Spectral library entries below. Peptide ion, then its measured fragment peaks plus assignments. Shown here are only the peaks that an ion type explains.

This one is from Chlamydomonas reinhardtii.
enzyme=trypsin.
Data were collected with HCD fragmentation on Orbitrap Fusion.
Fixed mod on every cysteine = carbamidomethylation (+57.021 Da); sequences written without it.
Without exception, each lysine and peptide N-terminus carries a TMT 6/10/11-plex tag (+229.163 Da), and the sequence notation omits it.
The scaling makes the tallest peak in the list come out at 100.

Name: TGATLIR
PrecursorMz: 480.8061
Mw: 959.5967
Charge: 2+
masses: [112.087,158.093,175.119,230.115,230.171,271.177,287.192,288.204,303.223,331.218,343.199,388.240,401.288,431.285,471.802,485.312,502.336,532.331,542.314,560.325,573.379,613.371,630.395,645.415,655.399,673.410,758.501,786.490]
heights: [3,10,75,1,23,15,2,5,4,8,2,3,3,3,18,1,3,5,14,73,2,2,24,17,13,100,5,31]
ann: ["imm. R-NH3","y1-NH3","y1","GAT internal","cleaved tag","y2-NH3","y5^2+","y2","a1","b1","GATL internal","b2","y3","a3","precursor-H2O^2+","y4-NH3","y4","a4","b4-H2O","b4","y5","y6-NH3","y6","a5","b5-H2O","b5","a6","b6"]
Confidence in the match: 99%

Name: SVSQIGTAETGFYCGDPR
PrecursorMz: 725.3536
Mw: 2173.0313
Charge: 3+
masses: [120.081,133.043,136.075,175.119,230.172,255.145,272.172,284.124,302.134,317.200,333.087,416.272,485.289,503.303,603.367,604.253,613.345,631.362,744.449,767.315,801.470,884.503,902.523,955.534,971.407,973.554,1072.450,1102.588,1201.489,1272.535]
heights: [14,5,4,8,13,4,100,27,3,3,3,6,5,6,7,7,6,57,23,12,20,8,13,4,18,6,11,3,8,4]
ann: ["imm. F","imm. C(cam)","imm. Y","y1","cleaved tag","y2-NH3","y2","TAE-H2O internal","TAE internal","b1","CGD internal","b2","b3-H2O","b3","a4","y5","b4-H2O","b4","b5","y6","b6","b7-H2O","b7","b8-H2O","y8","b8","y9","b9","y10","y11"]
Confidence in the match: 99%

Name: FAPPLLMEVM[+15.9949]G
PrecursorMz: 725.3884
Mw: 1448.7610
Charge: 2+
masses: [104.053,120.081,159.077,223.075,230.170,245.131,247.112,258.146,261.090,308.198,322.143,360.159,374.178,377.239,421.283,448.273,545.331,552.322,681.365,727.468,755.466,840.555,868.550,999.591,1100.644,1128.636,1227.692]
heights: [12,3,20,36,9,4,7,4,16,4,18,4,5,12,6,35,7,5,9,10,100,7,100,22,5,38,8]
ann: ["imm. M","imm. F","y2-CH4SO","y2","cleaved tag","LM internal","VM[+15.9949] internal","y3-CH4SO","ME internal","PPL internal","y3","MEV internal","LME internal","b1","PPLL internal","b2","b3","PPLLM internal","PPLLME internal","a5","b5","a6","b6","b7","a8","b8","b9"]
Confidence in the match: 99%

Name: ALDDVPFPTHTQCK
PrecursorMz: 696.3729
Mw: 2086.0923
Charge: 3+
masses: [110.071,171.113,199.107,217.134,230.171,239.114,245.128,273.212,301.208,318.156,336.167,376.276,414.292,437.216,442.734,451.740,493.258,502.266,529.321,536.308,541.786,550.791,624.321,626.339,644.347,647.339,652.850,653.352,661.853,663.852,664.365,672.852,690.370,703.370,712.377,713.380,715.422,722.387,743.415,747.405,765.414,776.407,779.903,840.469,884.458,902.473,959.541,985.519,987.536,1003.519,1082.568,1100.575,1157.640,1167.627,1185.639,1247.640,1344.697]
heights: [23,3,2,6,14,5,5,3,5,2,2,12,4,2,14,22,2,3,14,25,12,37,3,2,92,8,2,3,4,3,38,12,31,3,5,6,6,14,100,3,64,4,2,12,3,19,14,5,50,13,4,24,2,6,10,4,4]
ann: ["imm. H","PT-CO internal","PT internal","PF-CO internal","cleaved tag","TH internal","PF internal","a1","b1","PTH-H2O internal","PTH internal","y1","b2","PTHT internal","y5-H2O^2+","y5^2+","y6-H2O^2+","y6^2+","b3","y2","y7-H2O^2+","y7^2+","y8^2+","b4-H2O","b4","y3-NH3","b10-H2O^2+","b10-H2O^2+ isotope","b10^2+","y9-H2O^2+","y3","y9^2+","precursor-H2O^3+","b11-H2O^2+","b11^2+","y10-H2O^2+","a5","y10^2+","b5","y4-H2O","y4","b12^2+","y11^2+","b6","y5-H2O","y5","a7","y6-H2O","b7","y6","y7-H2O","y7","a9","b9-H2O","b9","y8","y9"]
Confidence in the match: 99%

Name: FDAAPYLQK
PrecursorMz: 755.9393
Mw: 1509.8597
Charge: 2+
masses: [120.081,136.076,169.097,230.171,261.124,349.246,376.277,377.236,487.311,492.266,504.336,563.304,606.345,617.421,634.341,731.396,746.933,747.432,866.459,877.537,894.458,948.576,1007.544,1019.611,1117.611,1134.637]
heights: [4,4,3,53,3,8,31,11,4,60,21,44,14,15,71,6,9,13,6,100,19,23,16,36,2,20]
ann: ["imm. F","imm. Y","AP internal","cleaved tag","PY internal","a1","y1","b1","y2-NH3","b2","y2","b3","a4","y3","b4","b5","precursor-H2O^2+","precursor-NH3^2+","a6","y5","b6","y6","b7","y7","y8-NH3","y8"]
Confidence in the match: 99%